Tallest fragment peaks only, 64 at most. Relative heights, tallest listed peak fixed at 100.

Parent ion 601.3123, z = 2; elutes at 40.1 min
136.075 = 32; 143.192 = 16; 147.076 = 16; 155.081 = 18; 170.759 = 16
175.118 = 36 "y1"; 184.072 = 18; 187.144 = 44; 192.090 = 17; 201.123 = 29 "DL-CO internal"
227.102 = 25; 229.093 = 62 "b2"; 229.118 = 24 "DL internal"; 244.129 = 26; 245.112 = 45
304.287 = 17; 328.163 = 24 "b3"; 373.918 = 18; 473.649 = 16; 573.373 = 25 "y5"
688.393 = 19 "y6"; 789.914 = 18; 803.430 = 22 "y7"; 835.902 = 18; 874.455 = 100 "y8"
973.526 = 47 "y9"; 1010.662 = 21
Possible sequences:
1. NNVADDLATIR | 99%
Modifications: none; Explained intensity: 50%; Backbone bonds with an ion: 6 of 10; Neutral mass: 1200.610 Da; Termini: one end was not made by the enzyme; Order taken from the database: L7-I10

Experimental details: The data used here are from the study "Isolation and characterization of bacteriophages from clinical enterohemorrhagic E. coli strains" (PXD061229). Sample conditions: organism: Escherichia phage; strain: phi346; material: CsCl-purified phage particles; shiga toxin gene: stx2a present. Digestion of the proteins employed trypsin. Instrument used: Orbitrap Fusion Lumos. Fragmentation used: HCD.